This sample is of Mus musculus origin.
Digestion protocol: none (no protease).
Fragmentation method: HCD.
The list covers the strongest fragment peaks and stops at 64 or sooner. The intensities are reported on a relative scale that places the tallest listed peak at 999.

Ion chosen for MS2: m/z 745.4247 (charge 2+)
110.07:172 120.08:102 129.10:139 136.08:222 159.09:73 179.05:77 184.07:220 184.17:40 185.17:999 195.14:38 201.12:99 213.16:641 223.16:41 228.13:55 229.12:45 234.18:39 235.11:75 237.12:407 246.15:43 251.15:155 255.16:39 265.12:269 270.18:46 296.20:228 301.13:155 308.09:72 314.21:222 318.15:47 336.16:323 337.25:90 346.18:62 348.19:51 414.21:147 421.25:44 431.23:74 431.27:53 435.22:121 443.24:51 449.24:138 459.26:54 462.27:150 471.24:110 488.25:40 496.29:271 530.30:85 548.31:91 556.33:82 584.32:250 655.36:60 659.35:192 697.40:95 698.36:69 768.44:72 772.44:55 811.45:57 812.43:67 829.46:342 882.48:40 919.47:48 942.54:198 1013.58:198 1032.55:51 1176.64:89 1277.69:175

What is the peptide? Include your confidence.
IVTYALGIYHLNL (confidence 99%)

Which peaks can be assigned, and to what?
110.07,imm H
136.08,imm Y
185.17,a2
201.12,internal VT
213.16,b2
223.16,internal HL-CO
228.13,y2-H2O
229.12,y2-NH3
235.11,internal YA
237.12,internal TY-CO
246.15,y2
251.15,internal HL
265.12,internal TY
296.20,b3-H2O
301.13,internal YH
314.21,b3
318.15,internal TYA-H2O
336.16,internal TYA
348.19,internal YAL
414.21,internal IYH
435.22,internal VTYA
449.24,internal TYAL
459.26,b4-H2O
471.24,internal GIYH
496.29,y4
530.30,b5-H2O
548.31,b5
659.35,y5
772.44,y6
812.43,y7-NH3
829.46,y7
942.54,y8
1013.58,y9
1176.64,y10
1277.69,y11

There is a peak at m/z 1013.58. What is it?
That peak, m/z 1013.58, is y9: the last 9 residues (ALGIYHLNL), charge 1+.

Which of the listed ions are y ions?
y2, y4, y5, y6, y7, y8, y9, y10 and y11.

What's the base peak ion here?
The peak at m/z 185.17 is a2: the first 2 residues (IV), charge 1+, minus CO.

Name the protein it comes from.
Protein RER1 (Rer1, Q9CQU3), residues 66 to 78.